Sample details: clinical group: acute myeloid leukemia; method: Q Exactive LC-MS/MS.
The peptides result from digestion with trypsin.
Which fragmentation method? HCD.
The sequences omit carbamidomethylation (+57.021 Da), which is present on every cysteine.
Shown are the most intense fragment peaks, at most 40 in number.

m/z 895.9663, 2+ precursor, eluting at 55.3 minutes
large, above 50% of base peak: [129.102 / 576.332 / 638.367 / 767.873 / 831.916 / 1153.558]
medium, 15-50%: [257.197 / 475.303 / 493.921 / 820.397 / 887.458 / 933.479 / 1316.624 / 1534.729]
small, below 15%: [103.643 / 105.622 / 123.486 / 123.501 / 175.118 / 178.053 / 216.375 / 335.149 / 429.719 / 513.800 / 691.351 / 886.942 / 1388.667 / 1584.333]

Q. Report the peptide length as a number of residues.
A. It contains 14 residues.

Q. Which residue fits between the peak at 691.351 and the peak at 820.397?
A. The gap amounts to 129.046; the matching residue is glutamate (E) at residue mass 129.043.

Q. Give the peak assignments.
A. [(175.118, "y1 +R"), (335.149, "y2 +C"), (576.332, "y4 +LK"), (691.351, "y5 +D"), (820.397, "y6 +E"), (933.479, "y7 +I"), (1153.558, "y9 +GY"), (1316.624, "y10 +Y"), (1534.729, "y12 +FA"), (767.873, "y12++"), (831.916, "y13++ +K"), (257.197, "b2 +KK"), (475.303, "b4 +FA"), (638.367, "b5 +Y"), (887.458, "precursor-NH3++")]

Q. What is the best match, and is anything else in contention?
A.
1. KKFAYGYIEDLKCR 0.99

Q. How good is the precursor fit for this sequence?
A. The m/z calculates to 895.9665, so the error is -0.3 ppm.

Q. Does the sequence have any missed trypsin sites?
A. The count is 3, after K1, K2 and K12.